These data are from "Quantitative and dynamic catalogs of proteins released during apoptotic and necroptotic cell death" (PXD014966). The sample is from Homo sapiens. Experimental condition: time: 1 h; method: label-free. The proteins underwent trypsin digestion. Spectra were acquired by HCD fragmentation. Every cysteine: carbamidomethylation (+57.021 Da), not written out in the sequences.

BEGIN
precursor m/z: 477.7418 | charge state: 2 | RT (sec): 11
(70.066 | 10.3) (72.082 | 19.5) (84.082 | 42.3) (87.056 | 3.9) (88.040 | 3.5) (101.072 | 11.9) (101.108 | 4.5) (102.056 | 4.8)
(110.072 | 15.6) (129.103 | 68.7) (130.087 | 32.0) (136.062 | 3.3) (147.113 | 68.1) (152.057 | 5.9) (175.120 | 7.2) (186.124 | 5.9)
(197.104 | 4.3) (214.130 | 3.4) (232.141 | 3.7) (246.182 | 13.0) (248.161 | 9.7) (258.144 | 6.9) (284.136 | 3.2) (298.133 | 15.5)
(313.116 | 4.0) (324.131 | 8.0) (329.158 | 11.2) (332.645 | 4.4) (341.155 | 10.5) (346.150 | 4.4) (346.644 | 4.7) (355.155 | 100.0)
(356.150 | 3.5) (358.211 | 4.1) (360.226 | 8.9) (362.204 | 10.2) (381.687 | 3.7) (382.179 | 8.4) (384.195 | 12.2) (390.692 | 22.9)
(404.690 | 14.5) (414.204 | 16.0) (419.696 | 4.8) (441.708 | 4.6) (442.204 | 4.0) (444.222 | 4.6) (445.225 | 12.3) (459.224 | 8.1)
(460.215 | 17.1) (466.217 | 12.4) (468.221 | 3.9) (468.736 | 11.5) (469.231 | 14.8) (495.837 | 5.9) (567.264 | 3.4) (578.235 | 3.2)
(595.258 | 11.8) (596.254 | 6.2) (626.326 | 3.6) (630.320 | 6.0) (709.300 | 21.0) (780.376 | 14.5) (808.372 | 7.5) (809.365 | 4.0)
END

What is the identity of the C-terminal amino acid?
The residue is lysine (K).

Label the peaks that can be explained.
147.113: y1 +K
246.182: y2 +V
360.226: y3 +N
626.326: y5 +HE
214.130: b2 +GR
329.158: b3 +D
466.217: b4 +H
595.258: b5 +E
298.133: b5 2+
709.300: b6 +N
355.155: b6 2+
808.372: b7 +V
404.690: b7 2+
129.103: y1-H2O
130.087: y1-NH3
197.104: b2-NH3
578.235: b5-NH3
346.150: b6-H2O 2+
346.644: b6-NH3 2+
567.264: a5
780.376: a7
468.736: p-H2O 2+
469.231: p-NH3 2+
72.082: immonium V
84.082: immonium K-NH3
87.056: immonium N
88.040: immonium D
101.108: immonium K
102.056: immonium E
110.072: immonium H

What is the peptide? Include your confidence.
  GRDHENVK - 99%

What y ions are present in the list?
y1, y2, y3 and y5.

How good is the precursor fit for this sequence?
Theoretical m/z 477.7412; mass error +1.2 ppm.